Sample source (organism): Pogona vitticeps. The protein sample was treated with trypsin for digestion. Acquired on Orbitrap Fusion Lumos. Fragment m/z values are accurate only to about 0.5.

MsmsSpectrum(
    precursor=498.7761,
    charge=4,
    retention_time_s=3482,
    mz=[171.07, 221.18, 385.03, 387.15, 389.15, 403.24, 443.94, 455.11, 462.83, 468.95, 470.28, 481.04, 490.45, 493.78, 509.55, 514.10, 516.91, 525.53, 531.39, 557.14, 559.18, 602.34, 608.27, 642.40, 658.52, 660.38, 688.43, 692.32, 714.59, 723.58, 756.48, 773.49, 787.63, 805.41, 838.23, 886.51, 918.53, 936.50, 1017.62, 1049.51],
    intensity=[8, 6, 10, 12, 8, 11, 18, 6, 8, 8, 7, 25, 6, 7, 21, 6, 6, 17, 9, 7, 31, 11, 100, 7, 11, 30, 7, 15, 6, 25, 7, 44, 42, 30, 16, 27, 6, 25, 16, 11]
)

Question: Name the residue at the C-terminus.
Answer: K (lysine).

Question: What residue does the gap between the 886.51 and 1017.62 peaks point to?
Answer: Taking the difference yields 131.11, in agreement with methionine (M), residue mass 131.04.

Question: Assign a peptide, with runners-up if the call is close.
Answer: GIFTKEDALMLLEQKQK (confidence 0.99)

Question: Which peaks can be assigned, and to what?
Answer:
- y3, 403.24
- y4, 531.39
- y5, 660.38
- y6, 773.49
- y7, 886.51
- y7(2+), 443.94
- y8, 1017.62
- y8(2+), 509.55
- y12(2+), 723.58
- y13(2+), 787.63
- y13(3+), 525.53
- y14(2+), 838.23
- y14(3+), 559.18
- y15(3+), 608.27
- b2, 171.07
- y5-18, 642.40
- y6-17, 756.48
- y12-18(2+), 714.59
- y6(2+) or b7-18(2+), 387.15

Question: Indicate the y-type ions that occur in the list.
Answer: y3, y4, y5, y6, y7, y8, y12, y13, y14 and y15.

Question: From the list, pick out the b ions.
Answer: b2.